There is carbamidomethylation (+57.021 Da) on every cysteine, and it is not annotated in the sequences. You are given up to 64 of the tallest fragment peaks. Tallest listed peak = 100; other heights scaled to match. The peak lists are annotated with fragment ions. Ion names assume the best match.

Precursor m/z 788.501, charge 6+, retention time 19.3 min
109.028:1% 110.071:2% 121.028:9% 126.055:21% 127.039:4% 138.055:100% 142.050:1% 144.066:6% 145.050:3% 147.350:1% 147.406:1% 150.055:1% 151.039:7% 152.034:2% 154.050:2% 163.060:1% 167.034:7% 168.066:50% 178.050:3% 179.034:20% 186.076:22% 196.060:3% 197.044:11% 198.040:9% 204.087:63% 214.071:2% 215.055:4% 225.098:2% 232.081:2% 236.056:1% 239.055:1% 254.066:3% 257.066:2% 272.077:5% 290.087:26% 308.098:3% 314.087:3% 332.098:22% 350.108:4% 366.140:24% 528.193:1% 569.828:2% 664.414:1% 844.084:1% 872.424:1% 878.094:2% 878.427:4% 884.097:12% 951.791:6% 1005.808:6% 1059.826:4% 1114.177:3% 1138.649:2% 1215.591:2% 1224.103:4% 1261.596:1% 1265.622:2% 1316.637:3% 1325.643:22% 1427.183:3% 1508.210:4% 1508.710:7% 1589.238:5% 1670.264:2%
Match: unknown
Neutral mass: 4724.962 Da

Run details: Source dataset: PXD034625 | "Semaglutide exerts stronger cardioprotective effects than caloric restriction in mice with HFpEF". The specimen is from Mus musculus. Sample conditions: material: blood plasma. Protein cleavage by trypsin. How were the ions fragmented? By HCD.